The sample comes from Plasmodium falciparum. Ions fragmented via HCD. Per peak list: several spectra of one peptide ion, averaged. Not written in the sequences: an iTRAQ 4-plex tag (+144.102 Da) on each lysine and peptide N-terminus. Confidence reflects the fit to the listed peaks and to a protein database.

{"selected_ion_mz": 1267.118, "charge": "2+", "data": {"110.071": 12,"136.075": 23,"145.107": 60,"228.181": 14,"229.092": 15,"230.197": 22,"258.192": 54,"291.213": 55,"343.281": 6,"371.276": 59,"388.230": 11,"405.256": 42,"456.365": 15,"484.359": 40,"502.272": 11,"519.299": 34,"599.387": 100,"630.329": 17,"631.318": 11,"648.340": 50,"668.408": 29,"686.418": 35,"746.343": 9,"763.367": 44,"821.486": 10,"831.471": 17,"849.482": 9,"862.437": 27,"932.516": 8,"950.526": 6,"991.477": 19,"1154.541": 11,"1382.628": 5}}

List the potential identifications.
LLLDSYTSNNNYEVDENNK (0.99)

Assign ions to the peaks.
136.075,imm. Y
145.107,whole tag
229.092,NN internal
230.197,a1
258.192,b1
291.213,y1
343.281,a2
371.276,b2
388.230,y2-NH3
405.256,y2
456.365,a3
484.359,b3
502.272,y3-NH3
519.299,y3
599.387,b4
630.329,y4-H2O
631.318,y4-NH3
648.340,y4
668.408,b5-H2O
686.418,b5
746.343,y5-NH3
763.367,y5
821.486,a6
831.471,b6-H2O
849.482,b6
862.437,y6
932.516,b7-H2O
950.526,b7
991.477,y7
1154.541,y8
1382.628,y10